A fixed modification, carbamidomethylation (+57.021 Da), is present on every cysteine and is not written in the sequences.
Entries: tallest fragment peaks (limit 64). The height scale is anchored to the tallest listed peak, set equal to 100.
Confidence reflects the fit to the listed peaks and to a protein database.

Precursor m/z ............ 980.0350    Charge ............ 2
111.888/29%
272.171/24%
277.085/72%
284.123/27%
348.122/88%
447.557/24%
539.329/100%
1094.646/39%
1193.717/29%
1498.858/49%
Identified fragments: 272.171 -> y2 | 539.329 -> y5 | 1094.646 -> y10 | 1193.717 -> y11 | 1498.858 -> y14 | 277.085 -> b2 | 348.122 -> b3 | 284.123 -> b3-64
Proposed sequence: M[+15.9949]EAIGTFVSELLLPGLPR 0.90
Chemical formula: C89H147N21O26S; Precursor mass error: +0.4 ppm; Neutral mass: 1958.055 Da; Peptide ends: one end was not made by the enzyme; Residues the ladder does not order: M1-E2, G5-F7, S9-L13, P14-L16, P17-R18

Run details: The sample under study is from Synechococcus elongatus PCC 7942 = FACHB-805. Conditions of this sample: strain: PCC 7942; material: isolated thylakoid membranes; genotype: wild type; medium: BG11; treatment: growth light (40 µmol photons m-2 s-1); time: 14 days. Peptides were produced with trypsin as the protease. Instrument used: Q Exactive.